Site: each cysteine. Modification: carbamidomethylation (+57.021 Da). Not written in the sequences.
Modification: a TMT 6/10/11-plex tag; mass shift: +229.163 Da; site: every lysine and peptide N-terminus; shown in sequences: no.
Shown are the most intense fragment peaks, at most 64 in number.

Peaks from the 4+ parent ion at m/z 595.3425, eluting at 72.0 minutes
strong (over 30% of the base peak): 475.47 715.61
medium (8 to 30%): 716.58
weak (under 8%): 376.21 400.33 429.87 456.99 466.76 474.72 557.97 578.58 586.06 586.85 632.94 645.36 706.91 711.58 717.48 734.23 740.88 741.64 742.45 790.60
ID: KVLISDSLDPCCRK
How sure: probable, 90%
Competing matches: none
Modifications: only the fixed ones
Elemental formula: C94[13C]12H183N24[15N]3O29S2
Matched intensity: 86%
Bonds covered: 4 of 13
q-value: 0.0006
From protein: D-3-phosphoglycerate dehydrogenase (PHGDH, O43175)
Protein positions: 8-21
Organism: Homo sapiens
Observed mass: 2377.341 Da
Residues whose order the peaks leave open: K1-L3, S5-D6, S7-D9, P10-K14
Identified fragments: {"475.47": "y5++", "790.60": "y11++", "400.33": "b3++", "456.99": "b4++", "557.97": "b6++", "715.61": "b9++"}

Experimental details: Sample from Homo sapiens. Sample details: fraction: 2. The digestion used trypsin. Precursors were fragmented using CID; instrument: Orbitrap Fusion Lumos. Fragments were measured at unit resolution, so match them within 0.5 m/z.